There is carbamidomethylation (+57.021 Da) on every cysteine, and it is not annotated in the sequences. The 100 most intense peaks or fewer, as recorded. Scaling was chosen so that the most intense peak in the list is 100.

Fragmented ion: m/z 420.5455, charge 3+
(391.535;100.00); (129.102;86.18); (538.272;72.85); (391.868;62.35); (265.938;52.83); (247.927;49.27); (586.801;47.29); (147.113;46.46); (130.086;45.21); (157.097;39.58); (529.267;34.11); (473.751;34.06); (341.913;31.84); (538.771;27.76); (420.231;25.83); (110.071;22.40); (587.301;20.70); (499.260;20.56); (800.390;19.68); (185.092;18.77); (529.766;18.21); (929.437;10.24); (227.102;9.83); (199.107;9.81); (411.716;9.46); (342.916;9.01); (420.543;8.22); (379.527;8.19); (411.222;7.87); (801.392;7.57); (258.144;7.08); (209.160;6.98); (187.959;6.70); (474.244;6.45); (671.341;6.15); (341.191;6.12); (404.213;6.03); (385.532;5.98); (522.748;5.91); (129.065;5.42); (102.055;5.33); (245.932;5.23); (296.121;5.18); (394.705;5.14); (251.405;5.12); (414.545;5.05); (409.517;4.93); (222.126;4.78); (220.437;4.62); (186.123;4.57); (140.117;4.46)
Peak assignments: 147.113 (y1) | 404.213 (y4) | 473.751 (y8 2+) | 538.272 (y9 2+) | 586.801 (y10 2+) | 391.535 (y10 3+) | 185.092 (b2) | 129.102 (y1-H2O) | 130.086 (y1-NH3) | 258.144 (y2-H2O) | 529.267 (y9-H2O 2+) | 296.121 (b3-H2O) | 157.097 (a2) | 414.545 (parent-H2O 3+) | 420.543 (parent 3+) | 129.065 (int. GA) | 199.107 (int. PE-CO) | 227.102 (int. PE) | 102.055 (imm(E)) | 391.868 (y10 3+ isotope) | 529.766 (y9-H2O 2+ isotope) | 538.771 (y9 2+ isotope) | 587.301 (y10 2+ isotope)
Interpretation: SPEERKEGAEK
Certainty: near certain, 99%
Not ruled out: none in contention
Modifications: none | Formula: C51H86N16O21 | Precursor mass error: -0.5 ppm | Explained intensity: 67% | Cleavages seen: 5 of 10 | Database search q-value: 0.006 | Protein's organism: Homo sapiens | Observed mass: 1258.615 Da

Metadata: Organism of origin: Homo sapiens. Experimental condition: run type: fraction series; material: kidney cortex biopsy, pooled; fraction: gel slice 09. Digestion enzyme: trypsin. Note that the instrument was Q Exactive HF.